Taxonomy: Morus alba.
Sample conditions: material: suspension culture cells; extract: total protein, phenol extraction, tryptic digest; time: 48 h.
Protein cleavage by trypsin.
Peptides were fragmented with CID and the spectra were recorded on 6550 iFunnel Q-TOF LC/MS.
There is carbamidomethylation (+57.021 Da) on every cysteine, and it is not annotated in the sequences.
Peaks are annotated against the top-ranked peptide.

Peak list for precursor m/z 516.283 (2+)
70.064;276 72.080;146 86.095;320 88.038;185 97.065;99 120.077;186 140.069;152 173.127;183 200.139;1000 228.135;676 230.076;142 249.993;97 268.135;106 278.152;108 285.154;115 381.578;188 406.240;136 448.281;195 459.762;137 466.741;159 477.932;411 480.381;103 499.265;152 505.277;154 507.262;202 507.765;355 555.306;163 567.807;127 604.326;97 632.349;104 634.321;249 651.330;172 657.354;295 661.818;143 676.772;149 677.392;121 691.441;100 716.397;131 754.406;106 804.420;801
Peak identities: 505.277 = y5, 634.321 = y6 +E, 804.420 = y8 +GL, 228.135 = b2 +NL, 285.154 = b3 +G, 200.139 = a2, 507.765 = prec-NH3 2+, 72.080 = imm V, 86.095 = imm L/I
Candidate: NLGLEAMGVK
Posterior probability: 0.90
Modifications: none | Formula: C44H78N12O14S | Intensity explained: 44% | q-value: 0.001 | Order not fixed by the main ion series: N1-L2, A6-K10